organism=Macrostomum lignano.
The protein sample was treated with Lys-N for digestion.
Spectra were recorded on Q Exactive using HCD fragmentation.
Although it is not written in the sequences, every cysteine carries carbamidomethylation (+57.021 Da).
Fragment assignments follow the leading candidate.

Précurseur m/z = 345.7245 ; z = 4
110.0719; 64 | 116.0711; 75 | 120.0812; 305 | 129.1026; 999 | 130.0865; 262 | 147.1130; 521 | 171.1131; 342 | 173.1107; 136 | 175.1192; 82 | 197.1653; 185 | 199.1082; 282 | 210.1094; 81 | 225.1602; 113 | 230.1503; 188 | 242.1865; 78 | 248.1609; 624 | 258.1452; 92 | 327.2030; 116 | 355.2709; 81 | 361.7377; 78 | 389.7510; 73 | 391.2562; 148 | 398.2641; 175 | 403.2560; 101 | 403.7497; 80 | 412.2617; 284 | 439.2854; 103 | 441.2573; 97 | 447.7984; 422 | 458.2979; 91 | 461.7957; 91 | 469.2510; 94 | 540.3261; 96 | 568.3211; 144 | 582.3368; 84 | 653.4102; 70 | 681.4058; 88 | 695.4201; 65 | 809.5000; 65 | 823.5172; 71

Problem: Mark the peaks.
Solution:
ion	m/z
y1	147.1130
y2	248.1609
y3 2+	173.1107
y4	458.2979
b2	242.1865
b3	355.2709
b6 2+	361.7377
b7	823.5172
b7 2+	412.2617
b8 2+	461.7957
y1-H2O	129.1026
y1-NH3	130.0865
y2-H2O	230.1503
y2-NH3 2+	116.0711
y3-H2O	327.2030
b2-NH3	225.1602
b7-H2O 2+	403.2560
b7-NH3 2+	403.7497
internal PT-CO	171.1131
internal PT	199.1082
internal PRNT	469.2510
internal PRNTV	568.3211
internal PRNTVI	681.4058

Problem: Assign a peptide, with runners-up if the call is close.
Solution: KLIPRNTVIPTK (0.99)

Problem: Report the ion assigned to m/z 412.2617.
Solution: The peak at m/z 412.2617 comes from b7 2+, that is, the first 7 residues (KLIPRNT), charge 2+.

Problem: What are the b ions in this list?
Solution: b2, b3, b6, b7 and b8.

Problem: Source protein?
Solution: BiP (A0A1I8H5I1), residues 454 to 465; number of other genes with the same peptide: 2.